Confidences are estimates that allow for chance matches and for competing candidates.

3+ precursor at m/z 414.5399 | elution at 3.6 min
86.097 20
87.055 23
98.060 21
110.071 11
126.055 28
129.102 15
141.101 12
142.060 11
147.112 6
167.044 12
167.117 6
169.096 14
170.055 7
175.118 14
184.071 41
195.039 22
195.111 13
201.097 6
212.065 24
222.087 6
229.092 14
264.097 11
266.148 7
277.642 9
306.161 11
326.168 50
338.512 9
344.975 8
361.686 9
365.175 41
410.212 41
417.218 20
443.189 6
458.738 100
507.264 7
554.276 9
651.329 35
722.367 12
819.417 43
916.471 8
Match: NNPPPAPHNQR (confidence 0.99)
Chemical formula: C52H80N20O16
Theoretical neutral mass: 1240.6061 Da
Mass error: -6.6 ppm
Intensity explained: 67%
Cleavages seen: 8 of 10
Protein: HIRAN domain family (NITMOv2_1463, A0A0K2GAB7)
Location: 220-230
Taxon: Nitrospira moscoviensis
Observed mass: 1240.598 Da
Order taken from the database: N9-Q10
Fragment ions:
y8++: 458.738
y5++: 326.168
y7+: 819.417
y7++: 410.212
y5+: 651.329
b2-NH3+: 212.065
a1+: 87.055
y3+: 417.218
y1+: 175.118
b2+: 229.092
PA internal: 169.096
PP internal: 195.111
PA-CO internal: 141.101
y6+: 722.367
H immonium: 110.071
y8+++: 306.161
y9+++: 338.512
y4++: 277.642
y4+: 554.276
y6++: 361.686
y8+: 916.471
PPA internal: 266.148
y9++: 507.264
PP-CO internal: 167.117
a2+: 201.097

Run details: Species: Nitrospira moscoviensis. Conditions of this sample: run type: fraction series; strain: M-1; genome: NZ_CP011801.1; material: cells; medium: NOB mineral salts medium with nitrite; setting: membrane bioreactor, steady state; extract: soluble protein fraction, high pH reversed-phase fractionated; fraction: high pH fraction 2. The digestion used trypsin. The instrument was Q Exactive.